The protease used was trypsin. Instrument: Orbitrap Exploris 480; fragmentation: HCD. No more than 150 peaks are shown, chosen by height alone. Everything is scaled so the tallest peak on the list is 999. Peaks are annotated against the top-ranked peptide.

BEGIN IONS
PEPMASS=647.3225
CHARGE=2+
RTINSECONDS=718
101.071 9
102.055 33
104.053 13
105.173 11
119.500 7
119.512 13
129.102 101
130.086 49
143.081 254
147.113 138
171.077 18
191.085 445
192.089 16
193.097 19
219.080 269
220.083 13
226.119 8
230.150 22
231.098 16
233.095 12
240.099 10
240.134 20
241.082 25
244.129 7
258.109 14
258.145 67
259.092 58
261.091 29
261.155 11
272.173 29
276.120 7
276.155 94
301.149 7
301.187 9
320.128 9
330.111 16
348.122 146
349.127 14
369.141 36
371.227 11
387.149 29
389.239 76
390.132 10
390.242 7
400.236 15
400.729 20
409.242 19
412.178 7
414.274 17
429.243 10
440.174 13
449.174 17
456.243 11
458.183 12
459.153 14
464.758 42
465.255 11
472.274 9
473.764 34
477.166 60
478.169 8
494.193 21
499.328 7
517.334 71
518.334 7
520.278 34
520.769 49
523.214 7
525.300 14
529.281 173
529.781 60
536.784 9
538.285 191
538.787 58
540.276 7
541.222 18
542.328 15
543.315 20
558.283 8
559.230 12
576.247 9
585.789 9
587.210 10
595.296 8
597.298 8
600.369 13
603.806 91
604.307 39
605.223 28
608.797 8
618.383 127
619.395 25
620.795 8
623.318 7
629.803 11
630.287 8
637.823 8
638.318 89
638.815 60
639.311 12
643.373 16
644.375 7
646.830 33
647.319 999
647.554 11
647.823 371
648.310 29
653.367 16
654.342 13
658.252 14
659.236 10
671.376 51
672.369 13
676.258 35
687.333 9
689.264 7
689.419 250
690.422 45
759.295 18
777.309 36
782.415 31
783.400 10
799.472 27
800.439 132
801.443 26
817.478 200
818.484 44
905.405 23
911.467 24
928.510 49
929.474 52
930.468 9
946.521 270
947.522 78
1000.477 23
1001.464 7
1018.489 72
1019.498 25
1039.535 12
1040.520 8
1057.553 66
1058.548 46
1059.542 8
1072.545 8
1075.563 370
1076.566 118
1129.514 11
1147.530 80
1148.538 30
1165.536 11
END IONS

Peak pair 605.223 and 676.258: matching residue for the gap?
That is a gap of 71.035, so it matches alanine (A) (residue mass 71.037).

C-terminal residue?
Lysine, i.e. K.

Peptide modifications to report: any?
No modifications to list.

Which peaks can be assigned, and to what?
101.071 imm Q, 102.055 imm E, 104.053 imm M, 129.102 y1-H2O, 130.086 y1-NH3, 147.113 y1, 191.085 a2, 192.089 a2 13C, 219.080 b2, 220.083 b2 13C, 230.150 internal-TK, 231.098 internal-EE-CO, 233.095 internal-ME-CO, 240.099 internal-EQ-H2O, 241.082 internal-EE-H2O, 258.109 internal-EQ, 258.145 y2-H2O, 259.092 internal-EE, 261.091 internal-ME, 276.155 y2, 301.149 internal-QAT, 301.187 internal-ATK, 320.128 a3, 330.111 b3-H2O, 348.122 b3, 349.127 b3 13C, 369.141 internal-EEQ-H2O, 371.227 y3-H2O, 387.149 internal-EEQ, 389.239 y3, 390.132 internal-MEE, 390.242 y3 13C, 400.236 y7-H2O^2+, 400.729 y7-NH3^2+, 409.242 y7^2+, 414.274 internal-ATKI, 429.243 internal-QATK, 459.153 b4-H2O, 464.758 y8-H2O^2+, 465.255 y8-H2O^2+ 13C, 472.274 internal-TKIE, 473.764 y8^2+, 477.166 b4, 478.169 b4 13C, 499.328 y4-H2O, 517.334 y4, 518.334 y4 13C, 529.281 y9-H2O^2+, 529.781 y9-H2O^2+ 13C, 538.285 y9^2+, 538.787 y9^2+ 13C, 587.210 b5-H2O, 595.296 y10-NH3^2+, 600.369 y5-H2O, 603.806 y10^2+, 604.307 y10^2+ 13C, 605.223 b5, 618.383 y5, 638.318 p-H2O^2+, 638.815 p-H2O^2+ 13C, 639.311 p-H2O^2+ 13C2, 647.319 p^2+, 647.823 p^2+ 13C, 658.252 b6-H2O, 659.236 b6-NH3, 676.258 b6, 689.419 y6, 690.422 y6 13C, 759.295 b7-H2O, 777.309 b7, 799.472 y7-H2O, 817.478 y7, 818.484 y7 13C, 905.405 b8, 928.510 y8-H2O, 946.521 y8, 947.522 y8 13C, 1000.477 b9-H2O, 1001.464 b9-NH3, 1018.489 b9, 1019.498 b9 13C, 1057.553 y9-H2O, 1058.548 y9-H2O 13C, 1059.542 y9-H2O 13C2, 1075.563 y9, 1076.566 y9 13C, 1129.514 b10-H2O, 1147.530 b10, 1148.538 b10 13C

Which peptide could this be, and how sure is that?
- SMEEQATKIEK (high, 99%)

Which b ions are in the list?
b2, b3, b4, b5, b6, b7, b8, b9 and b10.

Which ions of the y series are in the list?
y1, y2, y3, y4, y5, y6, y7, y8, y9 and y10.

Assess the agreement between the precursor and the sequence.
The calculated m/z comes out at 647.3214, for an error of +1.7 ppm.